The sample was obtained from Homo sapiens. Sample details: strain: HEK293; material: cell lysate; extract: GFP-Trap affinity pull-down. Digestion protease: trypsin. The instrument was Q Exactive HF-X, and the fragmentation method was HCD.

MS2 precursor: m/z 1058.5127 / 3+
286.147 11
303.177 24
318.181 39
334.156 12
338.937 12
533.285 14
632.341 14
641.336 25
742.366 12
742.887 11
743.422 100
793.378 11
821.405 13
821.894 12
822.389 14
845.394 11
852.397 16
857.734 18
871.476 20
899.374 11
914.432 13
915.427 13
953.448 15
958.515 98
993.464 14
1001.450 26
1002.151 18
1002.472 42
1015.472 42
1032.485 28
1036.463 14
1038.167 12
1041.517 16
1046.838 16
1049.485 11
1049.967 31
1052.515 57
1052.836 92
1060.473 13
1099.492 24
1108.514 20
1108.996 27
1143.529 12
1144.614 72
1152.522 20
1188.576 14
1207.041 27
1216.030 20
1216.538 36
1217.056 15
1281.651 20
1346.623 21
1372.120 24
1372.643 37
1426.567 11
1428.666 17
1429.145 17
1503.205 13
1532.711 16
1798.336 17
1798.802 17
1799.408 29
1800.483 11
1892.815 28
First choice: GIFLGDQWRDSAWGTSDHSVSQPIMVQR [90%]
Modifications: none
Formula: C139H209N41O43S
Theoretical neutral mass: 3172.5149 Da
Backbone bonds with an ion: 13 of 27
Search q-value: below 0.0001
Source protein: Pumilio homolog 1 (PUM1, Q14671)
Residues the ladder does not order: G1-F3, G5-D10, S11-A12, G14-T15, S16-D17, S19-V20, P23-I24, M25-V26, Q27-R28
Labelled peaks: 286.147 -> y2-NH3 | 303.177 -> y2 | 318.181 -> b3 | 533.285 -> y4 | 632.341 -> y11-H2O 2+ | 641.336 -> y11 2+ | 742.366 -> y13 2+ | 743.422 -> y6 | 821.405 -> y15 2+ | 871.476 -> y7 | 914.432 -> y16 2+ | 958.515 -> y8 | 993.464 -> y18 2+ | 1015.472 -> b18 2+ | 1049.967 -> b19-H2O 2+ | 1052.515 -> prec-H2O 3+ | 1052.836 -> prec-NH3 3+ | 1099.492 -> b20-H2O 2+ | 1108.514 -> b20 2+ | 1143.529 -> b21-NH3 2+ | 1144.614 -> y10 | 1188.576 -> b10 | 1207.041 -> b22-H2O 2+ | 1281.651 -> y11 | 1346.623 -> b12 | 1372.120 -> y24 2+ | 1428.666 -> y25 2+ | 1532.711 -> b13